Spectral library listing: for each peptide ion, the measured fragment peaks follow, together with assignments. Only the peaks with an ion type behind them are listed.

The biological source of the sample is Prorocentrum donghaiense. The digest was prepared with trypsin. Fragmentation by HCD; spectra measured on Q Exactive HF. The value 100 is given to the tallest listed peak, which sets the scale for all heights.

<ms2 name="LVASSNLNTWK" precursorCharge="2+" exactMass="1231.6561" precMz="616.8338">
<mass>129.102 130.086 131.081 143.118 147.113 159.076 159.091 171.112 185.164 213.159 216.096 228.135 284.196 333.190 434.238 531.259 548.278 661.361 775.399 862.430 949.468 1002.487 1003.472 1020.507 1119.583</mass>
<h>9.78 5.94 1.26 4.29 8.89 2.20 2.78 2.12 100.00 40.65 1.53 1.38 5.36 6.13 6.31 1.82 7.84 2.39 2.13 6.88 10.89 2.17 2.82 33.33 2.18</h>
<label>"y1-H2O" "y1-NH3" "int(AS-CO)" "int(VA-CO)" "y1" "int(AS)" "immonium W" "int(VA)" "a2" "b2" "int(NT)" "int(NL)" "b3" "y2" "y3" "y4-NH3" "y4" "y5" "y6" "y7" "y8" "y9-H2O" "y9-NH3" "y9" "y10"</label>
</ms2>
P(correct): 99%